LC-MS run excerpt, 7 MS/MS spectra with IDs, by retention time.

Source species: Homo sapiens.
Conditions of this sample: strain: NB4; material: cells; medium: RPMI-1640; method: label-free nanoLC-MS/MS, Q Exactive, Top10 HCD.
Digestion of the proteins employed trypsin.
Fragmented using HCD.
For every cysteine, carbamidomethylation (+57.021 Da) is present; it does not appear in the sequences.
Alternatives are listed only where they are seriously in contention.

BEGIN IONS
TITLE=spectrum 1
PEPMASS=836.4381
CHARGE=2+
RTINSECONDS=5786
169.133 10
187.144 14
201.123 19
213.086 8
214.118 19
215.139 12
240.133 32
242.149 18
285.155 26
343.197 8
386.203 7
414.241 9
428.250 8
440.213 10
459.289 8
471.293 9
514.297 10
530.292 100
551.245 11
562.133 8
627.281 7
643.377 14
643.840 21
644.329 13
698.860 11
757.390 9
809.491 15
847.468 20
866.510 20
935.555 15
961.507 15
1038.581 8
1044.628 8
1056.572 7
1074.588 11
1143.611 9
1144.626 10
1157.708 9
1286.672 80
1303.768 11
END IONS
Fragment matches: 530.29: y6, 643.38: y7, 847.47: y9, 961.51: y10, 1074.59: y11, 1286.67: y13, 643.84: y13²⁺, 386.20: b3, 201.12: y2-NH3, 1056.57: y11-H2O, 698.86: y14-H2O²⁺, 240.13: b2-H2O, 213.09: internal PD, 242.15: internal IQ, 285.16: internal LNG, 440.21: internal PDLN
Proposed peptide: [Carbamyl]-TIQPDLNGFIPGSAAK (0.90)

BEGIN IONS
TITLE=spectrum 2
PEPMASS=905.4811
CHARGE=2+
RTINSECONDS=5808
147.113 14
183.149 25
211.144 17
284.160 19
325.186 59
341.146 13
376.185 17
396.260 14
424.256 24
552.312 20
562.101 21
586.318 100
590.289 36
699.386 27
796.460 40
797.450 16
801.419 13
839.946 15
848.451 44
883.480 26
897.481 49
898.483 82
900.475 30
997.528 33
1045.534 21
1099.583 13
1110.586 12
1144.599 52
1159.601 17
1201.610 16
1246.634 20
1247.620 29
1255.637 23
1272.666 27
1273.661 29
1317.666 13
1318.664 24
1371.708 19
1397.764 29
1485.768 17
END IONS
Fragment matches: 147.11: y1, 586.32: y6, 796.46: y8, 883.48: y9, 997.53: y10, 1144.60: y11, 1272.67: y12, 1485.77: y14, 848.45: y16²⁺, 325.19: b3, 1255.64: y12-NH3, 839.95: y16-NH3²⁺, 183.15: internal PL-CO, 211.14: internal PL, 341.15: internal PGDA, 424.26: internal PLNV, 552.31: internal PLNVQ, 699.39: internal PLNVQF, 1273.66: y12 isotope
Proposed peptide: [Carbamyl]-APLNVQFNSPLPGDAVK (0.98)

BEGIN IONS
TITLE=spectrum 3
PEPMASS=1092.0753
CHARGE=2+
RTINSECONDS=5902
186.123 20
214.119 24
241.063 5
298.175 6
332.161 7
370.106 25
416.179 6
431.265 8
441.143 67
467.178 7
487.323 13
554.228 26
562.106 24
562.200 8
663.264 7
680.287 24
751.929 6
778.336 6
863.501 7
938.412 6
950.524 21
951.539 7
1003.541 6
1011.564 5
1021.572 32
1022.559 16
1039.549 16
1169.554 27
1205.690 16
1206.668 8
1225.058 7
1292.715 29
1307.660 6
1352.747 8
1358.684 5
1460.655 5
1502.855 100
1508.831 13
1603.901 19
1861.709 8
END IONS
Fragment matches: 487.32: y4, 863.50: y8, 950.52: y9, 1021.57: y10, 1205.69: y12, 1292.72: y13, 1502.86: y15, 751.93: y15²⁺, 1603.90: y16, 214.12: b2, 416.18: b4, 680.29: b6, 1003.54: y10-H2O, 663.26: b6-NH3, 186.12: a2, 298.18: internal PLS, 467.18: internal SDYT
Proposed peptide: NVSDYTPLSLAASGGYVNIIK at M+1 (0.90)

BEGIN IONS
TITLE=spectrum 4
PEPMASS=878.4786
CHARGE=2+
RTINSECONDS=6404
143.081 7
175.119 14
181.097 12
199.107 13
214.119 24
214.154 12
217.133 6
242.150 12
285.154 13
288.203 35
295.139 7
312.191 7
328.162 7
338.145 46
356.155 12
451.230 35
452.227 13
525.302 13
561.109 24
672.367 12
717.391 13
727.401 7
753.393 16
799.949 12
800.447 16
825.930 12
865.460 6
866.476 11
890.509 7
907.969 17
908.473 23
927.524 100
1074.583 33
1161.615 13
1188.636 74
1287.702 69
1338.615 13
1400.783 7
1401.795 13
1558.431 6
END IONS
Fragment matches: 175.12: y1, 288.20: y2, 717.39: y6, 927.52: y8, 1074.58: y9, 1188.64: y10, 1287.70: y11, 1400.78: y12, 799.95: y14²⁺, 356.16: b3, 338.15: b3-H2O, 451.23: b4-H2O, 328.16: a3, 181.10: internal PT-H2O, 199.11: internal PT, 214.12: internal VN, 312.19: internal PTI, 525.30: internal PTIVN, 672.37: internal PTIVNF, 800.45: y14²⁺ isotope
Proposed peptide: [Carbamyl]-NPTIVNFPITNVDLR (0.90)

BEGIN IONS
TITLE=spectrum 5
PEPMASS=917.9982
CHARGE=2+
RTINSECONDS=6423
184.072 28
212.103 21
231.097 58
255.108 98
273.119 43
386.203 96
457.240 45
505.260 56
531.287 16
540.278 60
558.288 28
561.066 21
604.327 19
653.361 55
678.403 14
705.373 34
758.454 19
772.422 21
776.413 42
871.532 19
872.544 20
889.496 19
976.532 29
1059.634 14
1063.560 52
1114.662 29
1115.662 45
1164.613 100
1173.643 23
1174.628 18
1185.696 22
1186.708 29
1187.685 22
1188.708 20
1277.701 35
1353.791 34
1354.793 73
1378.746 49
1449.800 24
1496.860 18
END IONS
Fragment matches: 505.26: y4, 604.33: y5, 705.37: y6, 776.41: y7, 889.50: y8, 976.53: y9, 1063.56: y10, 1164.61: y11, 1277.70: y12, 1378.75: y13, 273.12: b2, 386.20: b3, 457.24: b4, 558.29: b5, 772.42: b7, 255.11: b2-H2O, 540.28: b5-H2O, 653.36: b6-H2O
Proposed peptide: [Carbamyl]-TQLATLTSSLATVTQEK (0.90)

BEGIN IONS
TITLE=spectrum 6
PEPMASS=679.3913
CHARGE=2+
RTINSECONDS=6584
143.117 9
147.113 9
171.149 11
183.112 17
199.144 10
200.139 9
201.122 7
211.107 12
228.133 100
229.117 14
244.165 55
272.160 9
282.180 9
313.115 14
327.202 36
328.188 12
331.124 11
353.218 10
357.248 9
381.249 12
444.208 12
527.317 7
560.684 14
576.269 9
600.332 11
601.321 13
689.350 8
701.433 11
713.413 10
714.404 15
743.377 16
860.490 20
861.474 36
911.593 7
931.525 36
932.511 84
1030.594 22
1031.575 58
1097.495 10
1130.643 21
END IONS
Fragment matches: 147.11: y1, 244.17: y2, 357.25: y3, 601.32: y5, 714.40: y6, 861.47: y7, 932.51: y8, 1031.58: y9, 1130.64: y10, 228.13: b2, 327.20: b3, 211.11: b2-NH3, 200.14: a2, 171.15: internal VV-CO, 199.14: internal VV, 201.12: internal LN[Deamidated]-CO, 229.12: internal LN[Deamidated]
Proposed peptide: LNVVAFLN[Deamidated]ELPK (0.99)

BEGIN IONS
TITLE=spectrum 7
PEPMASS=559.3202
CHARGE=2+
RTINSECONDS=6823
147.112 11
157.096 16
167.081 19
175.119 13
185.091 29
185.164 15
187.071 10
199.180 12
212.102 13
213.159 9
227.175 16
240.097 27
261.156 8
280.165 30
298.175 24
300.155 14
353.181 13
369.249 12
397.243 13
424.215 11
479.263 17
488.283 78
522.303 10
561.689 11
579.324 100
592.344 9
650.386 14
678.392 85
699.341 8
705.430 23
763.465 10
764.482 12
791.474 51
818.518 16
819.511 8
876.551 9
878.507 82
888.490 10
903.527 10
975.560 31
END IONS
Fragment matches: 175.12: y1, 522.30: y4, 579.32: y5, 678.39: y6, 791.47: y7, 878.51: y8, 975.56: y9, 488.28: y9²⁺, 157.10: internal VG, 167.08: internal PS-H2O, 185.09: internal PS, 185.16: internal LV-CO, 213.16: internal LV, 280.17: internal PSL-H2O, 298.18: internal PSL, 397.24: internal PSLV
Proposed peptide: [Carbamyl]-VPSLVGSFIR (0.99)